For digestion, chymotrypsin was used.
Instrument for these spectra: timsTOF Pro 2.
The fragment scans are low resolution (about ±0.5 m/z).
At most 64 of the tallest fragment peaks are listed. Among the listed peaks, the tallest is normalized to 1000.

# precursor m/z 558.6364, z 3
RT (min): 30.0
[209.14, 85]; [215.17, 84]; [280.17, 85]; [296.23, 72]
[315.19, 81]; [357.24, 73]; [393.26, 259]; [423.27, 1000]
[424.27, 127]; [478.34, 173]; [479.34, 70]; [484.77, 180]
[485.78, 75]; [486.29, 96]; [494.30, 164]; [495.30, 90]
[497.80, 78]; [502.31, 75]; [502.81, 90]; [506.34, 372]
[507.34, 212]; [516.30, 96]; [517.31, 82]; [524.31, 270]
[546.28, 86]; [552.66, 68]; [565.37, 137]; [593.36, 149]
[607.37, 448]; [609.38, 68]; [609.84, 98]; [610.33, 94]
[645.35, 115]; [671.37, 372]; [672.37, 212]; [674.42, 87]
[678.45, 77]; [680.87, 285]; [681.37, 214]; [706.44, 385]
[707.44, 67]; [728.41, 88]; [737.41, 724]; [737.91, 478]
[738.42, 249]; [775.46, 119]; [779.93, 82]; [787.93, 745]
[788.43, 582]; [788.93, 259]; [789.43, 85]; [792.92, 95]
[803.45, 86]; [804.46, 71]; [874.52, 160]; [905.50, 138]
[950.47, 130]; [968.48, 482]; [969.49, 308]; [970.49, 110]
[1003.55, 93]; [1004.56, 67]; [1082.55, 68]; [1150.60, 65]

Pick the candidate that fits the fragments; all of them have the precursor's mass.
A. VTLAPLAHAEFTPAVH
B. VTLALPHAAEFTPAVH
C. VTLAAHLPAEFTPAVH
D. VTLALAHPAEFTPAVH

C, sequence VTLAAHLPAEFTPAVH. Matched b and y ion counts: 13 for A, 13 for B, 18 for C and 16 for D.

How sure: 0.99
Fragment assignments:
* 296.23 = b(3)-H2O
* 357.24 = a(4)
* 393.26 = b(8)-H2O^2+
* 423.27 = y(4)
* 424.27 = y(4) 13C
* 484.77 = y(9)^2+
* 502.31 = b(10)^2+
* 506.34 = y(5)-H2O
* 524.31 = y(5)
* 552.66 = parent-H2O^3+
* 565.37 = a(6)
* 593.36 = b(6)
* 609.84 = y(11)^2+
* 645.35 = y(12)^2+
* 671.37 = y(6)
* 672.37 = y(6) 13C
* 678.45 = a(7)
* 680.87 = y(13)^2+
* 706.44 = b(7)
* 707.44 = b(7) 13C
* 728.41 = y(14)-H2O^2+
* 737.41 = y(14)^2+
* 787.93 = y(15)^2+
* 803.45 = b(8)
* 874.52 = b(9)
* 950.47 = y(9)-H2O
* 968.48 = y(9)
* 969.49 = y(9) 13C
* 1003.55 = b(10)
* 1004.56 = b(10) 13C
* 1150.60 = b(11)